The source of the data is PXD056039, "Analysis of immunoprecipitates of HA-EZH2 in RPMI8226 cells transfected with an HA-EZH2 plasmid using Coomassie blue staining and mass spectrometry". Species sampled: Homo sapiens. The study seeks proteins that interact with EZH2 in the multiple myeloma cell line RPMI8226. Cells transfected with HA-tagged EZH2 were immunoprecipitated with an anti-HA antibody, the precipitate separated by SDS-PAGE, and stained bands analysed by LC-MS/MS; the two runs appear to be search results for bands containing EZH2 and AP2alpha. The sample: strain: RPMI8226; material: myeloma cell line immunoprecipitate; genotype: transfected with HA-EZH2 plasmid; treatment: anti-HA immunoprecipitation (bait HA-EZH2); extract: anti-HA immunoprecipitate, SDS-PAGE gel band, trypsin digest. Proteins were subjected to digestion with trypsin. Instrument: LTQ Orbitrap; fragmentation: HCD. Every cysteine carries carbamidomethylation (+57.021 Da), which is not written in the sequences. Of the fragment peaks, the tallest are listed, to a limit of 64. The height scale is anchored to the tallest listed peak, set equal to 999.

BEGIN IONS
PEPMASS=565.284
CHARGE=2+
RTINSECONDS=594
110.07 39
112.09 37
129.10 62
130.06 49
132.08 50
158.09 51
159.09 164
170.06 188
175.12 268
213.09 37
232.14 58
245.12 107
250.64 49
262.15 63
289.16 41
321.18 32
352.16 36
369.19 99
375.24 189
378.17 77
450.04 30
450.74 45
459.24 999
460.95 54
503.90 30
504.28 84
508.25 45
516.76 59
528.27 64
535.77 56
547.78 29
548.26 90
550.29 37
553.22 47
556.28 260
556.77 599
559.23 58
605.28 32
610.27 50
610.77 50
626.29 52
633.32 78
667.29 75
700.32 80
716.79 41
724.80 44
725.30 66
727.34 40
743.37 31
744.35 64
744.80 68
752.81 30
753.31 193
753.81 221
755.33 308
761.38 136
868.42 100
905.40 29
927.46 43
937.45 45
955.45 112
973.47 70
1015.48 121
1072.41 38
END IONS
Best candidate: PDRQEEISR
Match confidence: firm, 99%
Modified residues: none
Theoretical neutral mass: 1128.5523 Da
Intensity explained: 62%
Neutral mass: 1128.553 Da
Specificity: one end was not made by the enzyme
Residues the ladder does not order: none
Identified fragments: 112.09 imm R-17; 158.09 y1-17; 175.12 y1; 213.09 b2; 245.12 y2-17; 262.15 y2; 352.16 b3-17; 369.19 b3; 375.24 y3; 378.17 b6^2; 450.74 y7-17^2; 459.24 y7^2; 504.28 y4; 516.76 y8^2; 556.28 precursor-18^2; 556.77 precursor-17^2; 626.29 b5; 633.32 y5; 743.37 y6-18; 744.35 y6-17; 755.33 b6; 761.38 y6; 868.42 b7; 937.45 b8-18; 955.45 b8; 1015.48 y8-17